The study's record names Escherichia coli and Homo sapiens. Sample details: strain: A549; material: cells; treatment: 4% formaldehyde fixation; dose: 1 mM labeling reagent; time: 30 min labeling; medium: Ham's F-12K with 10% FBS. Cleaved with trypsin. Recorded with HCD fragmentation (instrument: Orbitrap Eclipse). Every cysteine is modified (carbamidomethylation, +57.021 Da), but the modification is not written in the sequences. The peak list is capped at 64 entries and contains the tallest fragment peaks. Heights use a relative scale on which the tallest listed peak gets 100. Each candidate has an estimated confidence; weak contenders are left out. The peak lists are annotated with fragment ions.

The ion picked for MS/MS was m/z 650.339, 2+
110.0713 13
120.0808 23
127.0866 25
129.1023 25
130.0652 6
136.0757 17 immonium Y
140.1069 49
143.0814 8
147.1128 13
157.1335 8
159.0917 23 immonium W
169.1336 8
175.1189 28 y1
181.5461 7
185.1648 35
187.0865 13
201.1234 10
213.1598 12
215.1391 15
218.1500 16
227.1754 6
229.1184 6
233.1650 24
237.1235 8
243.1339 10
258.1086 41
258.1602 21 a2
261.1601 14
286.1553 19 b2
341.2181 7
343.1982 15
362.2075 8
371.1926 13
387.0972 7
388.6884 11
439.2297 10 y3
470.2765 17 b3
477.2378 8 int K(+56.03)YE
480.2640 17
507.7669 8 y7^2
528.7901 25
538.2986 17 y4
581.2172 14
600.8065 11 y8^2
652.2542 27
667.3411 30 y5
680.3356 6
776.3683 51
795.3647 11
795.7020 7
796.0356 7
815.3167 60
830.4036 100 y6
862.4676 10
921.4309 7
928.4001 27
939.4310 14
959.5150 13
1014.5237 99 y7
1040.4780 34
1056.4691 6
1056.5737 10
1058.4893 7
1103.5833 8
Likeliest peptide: VWK(+56.03)YEVTYR (highly likely)
Modifications: propionylation on K3 | Molecular formula: C63H90N14O16 | Intensity explained: 33% | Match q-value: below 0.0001 | Residues the ladder does not order: T7-Y8